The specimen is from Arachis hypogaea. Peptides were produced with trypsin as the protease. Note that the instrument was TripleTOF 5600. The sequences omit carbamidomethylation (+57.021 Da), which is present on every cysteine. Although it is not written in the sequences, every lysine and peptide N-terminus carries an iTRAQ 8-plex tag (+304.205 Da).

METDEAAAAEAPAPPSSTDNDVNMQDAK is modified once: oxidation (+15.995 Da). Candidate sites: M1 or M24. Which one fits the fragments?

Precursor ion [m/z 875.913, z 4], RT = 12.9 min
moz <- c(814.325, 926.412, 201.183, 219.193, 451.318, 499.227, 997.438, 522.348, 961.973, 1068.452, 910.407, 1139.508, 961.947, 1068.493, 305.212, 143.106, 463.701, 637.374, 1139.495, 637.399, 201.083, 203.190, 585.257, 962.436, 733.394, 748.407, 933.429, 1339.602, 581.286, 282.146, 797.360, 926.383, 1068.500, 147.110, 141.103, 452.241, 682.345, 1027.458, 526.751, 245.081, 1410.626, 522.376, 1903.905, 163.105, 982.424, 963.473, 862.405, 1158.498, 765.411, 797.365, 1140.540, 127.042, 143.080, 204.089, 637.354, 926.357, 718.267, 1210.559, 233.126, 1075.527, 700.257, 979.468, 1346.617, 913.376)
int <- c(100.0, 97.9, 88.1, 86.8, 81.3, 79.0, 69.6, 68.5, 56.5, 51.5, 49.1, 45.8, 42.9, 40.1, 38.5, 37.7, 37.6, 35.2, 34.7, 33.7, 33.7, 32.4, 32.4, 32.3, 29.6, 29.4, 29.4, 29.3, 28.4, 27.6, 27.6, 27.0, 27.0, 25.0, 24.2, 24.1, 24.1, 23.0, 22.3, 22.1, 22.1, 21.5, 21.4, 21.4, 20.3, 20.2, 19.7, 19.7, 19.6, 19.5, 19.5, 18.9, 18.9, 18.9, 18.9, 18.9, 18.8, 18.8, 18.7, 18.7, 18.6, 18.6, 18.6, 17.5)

Looking at b5 at 926.412, b6 at 997.438 and b8 at 1139.508, the match is with M1, not with M24. Modification site M1, peptide M[Oxidation]ETDEAAAAEAPAPPSSTDNDVNMQDAK.

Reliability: 99%
Annotation: {"b5": 926.412, "y1": 451.318, "b6": 997.438, "y2": 522.348, "b8": 1139.508, "y15(2+)": 961.947, "b7": 1068.493, "cleaved tag": 305.212, "y3": 637.374, "y4-NH3": 748.407, "b10": 1339.602, "b2": 581.286, "b1": 452.241, "b3": 682.345, "b11": 1410.626, "b5-CH4SO": 862.405, "b4": 797.365, "b9": 1210.559}